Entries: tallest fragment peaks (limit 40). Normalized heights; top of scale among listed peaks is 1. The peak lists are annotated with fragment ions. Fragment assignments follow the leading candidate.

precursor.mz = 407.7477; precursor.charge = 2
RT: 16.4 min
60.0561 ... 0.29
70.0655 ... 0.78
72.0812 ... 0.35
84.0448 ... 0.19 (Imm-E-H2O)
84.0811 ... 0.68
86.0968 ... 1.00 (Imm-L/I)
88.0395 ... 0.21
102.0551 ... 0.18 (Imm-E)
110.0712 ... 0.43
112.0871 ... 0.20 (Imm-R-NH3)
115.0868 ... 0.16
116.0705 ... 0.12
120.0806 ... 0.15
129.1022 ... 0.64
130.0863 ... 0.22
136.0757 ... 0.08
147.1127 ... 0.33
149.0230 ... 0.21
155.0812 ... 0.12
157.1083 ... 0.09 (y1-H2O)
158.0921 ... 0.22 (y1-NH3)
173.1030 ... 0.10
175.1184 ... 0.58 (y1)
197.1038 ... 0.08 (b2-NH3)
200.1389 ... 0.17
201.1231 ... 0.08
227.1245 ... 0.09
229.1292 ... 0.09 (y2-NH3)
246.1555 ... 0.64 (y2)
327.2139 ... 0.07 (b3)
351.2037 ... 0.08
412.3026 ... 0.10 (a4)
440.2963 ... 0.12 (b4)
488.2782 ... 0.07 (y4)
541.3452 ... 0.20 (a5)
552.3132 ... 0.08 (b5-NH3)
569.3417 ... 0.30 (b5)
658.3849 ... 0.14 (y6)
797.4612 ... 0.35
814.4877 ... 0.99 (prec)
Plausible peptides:
1. RGIIEAR, probability 99%
Modifications: none
Calculated mass: 813.4821 Da
Matched intensity: 49%
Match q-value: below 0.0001
Protein: ANK_REP_REGION domain-containing protein (A0A3Q0KJ74)
Protein's organism: Schistosoma mansoni
Order not shown by the fragments: G2-I3

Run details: The sample was prepared from Schistosoma mansoni. Recorded for this sample: material: male posterior third (back end); time: adult, 45 days after mouse infection; sex: male. The protease here was trypsin.